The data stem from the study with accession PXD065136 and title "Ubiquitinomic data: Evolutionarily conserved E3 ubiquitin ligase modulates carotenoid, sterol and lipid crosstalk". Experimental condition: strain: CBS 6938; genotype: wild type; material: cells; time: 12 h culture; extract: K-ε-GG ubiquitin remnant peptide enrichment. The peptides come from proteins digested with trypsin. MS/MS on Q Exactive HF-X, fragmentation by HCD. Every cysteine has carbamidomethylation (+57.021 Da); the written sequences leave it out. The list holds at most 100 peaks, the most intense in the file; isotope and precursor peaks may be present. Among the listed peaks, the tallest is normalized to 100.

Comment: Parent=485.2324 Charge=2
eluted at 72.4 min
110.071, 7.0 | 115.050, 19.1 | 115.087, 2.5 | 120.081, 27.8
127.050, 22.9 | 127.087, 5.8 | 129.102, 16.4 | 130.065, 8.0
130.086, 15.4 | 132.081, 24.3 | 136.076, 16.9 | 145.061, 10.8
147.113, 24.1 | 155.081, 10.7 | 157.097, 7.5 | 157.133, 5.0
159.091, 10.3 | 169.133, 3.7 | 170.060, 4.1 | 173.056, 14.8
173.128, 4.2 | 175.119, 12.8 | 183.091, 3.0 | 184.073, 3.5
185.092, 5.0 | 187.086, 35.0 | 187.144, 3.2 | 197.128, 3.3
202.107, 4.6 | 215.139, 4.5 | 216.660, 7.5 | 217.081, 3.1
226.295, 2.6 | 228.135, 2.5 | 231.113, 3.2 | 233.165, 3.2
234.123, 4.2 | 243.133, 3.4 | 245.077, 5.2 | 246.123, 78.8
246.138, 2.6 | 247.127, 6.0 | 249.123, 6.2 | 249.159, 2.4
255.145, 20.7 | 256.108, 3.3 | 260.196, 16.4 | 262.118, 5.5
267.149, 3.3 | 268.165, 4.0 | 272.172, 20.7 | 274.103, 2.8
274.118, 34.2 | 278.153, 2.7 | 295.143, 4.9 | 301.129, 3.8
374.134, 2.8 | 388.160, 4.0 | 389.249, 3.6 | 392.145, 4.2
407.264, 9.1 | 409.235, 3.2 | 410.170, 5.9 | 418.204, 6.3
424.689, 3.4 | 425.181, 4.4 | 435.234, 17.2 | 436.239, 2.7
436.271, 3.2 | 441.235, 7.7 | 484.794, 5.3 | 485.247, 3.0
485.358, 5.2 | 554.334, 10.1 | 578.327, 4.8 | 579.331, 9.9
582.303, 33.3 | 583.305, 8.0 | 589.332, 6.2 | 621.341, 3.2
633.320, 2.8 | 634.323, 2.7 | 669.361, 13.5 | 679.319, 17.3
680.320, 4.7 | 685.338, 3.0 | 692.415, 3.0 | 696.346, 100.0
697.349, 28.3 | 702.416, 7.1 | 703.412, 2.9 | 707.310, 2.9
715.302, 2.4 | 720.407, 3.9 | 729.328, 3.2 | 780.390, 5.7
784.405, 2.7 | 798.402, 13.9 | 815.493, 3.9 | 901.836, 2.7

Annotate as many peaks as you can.
175.12 y1, 272.17 y2, 435.23 y3, 582.30 y4, 696.35 y5, 274.12 b2, 388.16 b3, 255.15 y2-NH3, 418.20 y3-NH3, 679.32 y5-NH3, 256.11 b2-H2O, 246.12 a2, 234.12 internal-NF-CO, 262.12 internal-NF, 301.13 internal-WN, 425.18 internal-NFY, 120.08 imm F, 136.08 imm Y, 159.09 imm W, 247.13 a2 13C, 436.24 y3 13C, 583.31 y4 13C, 680.32 y5-NH3 13C, 697.35 y5 13C

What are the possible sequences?
SWNFYPR
Est. probability: 98%
Likely co-fragmented peptide: GDEDFFLK, charge 2, m/z 485.73; its peaks: 147.11 y1, 173.06 b2, 260.20 y2, 407.26 y3, 554.33 y4, 669.36 y5, 798.40 y6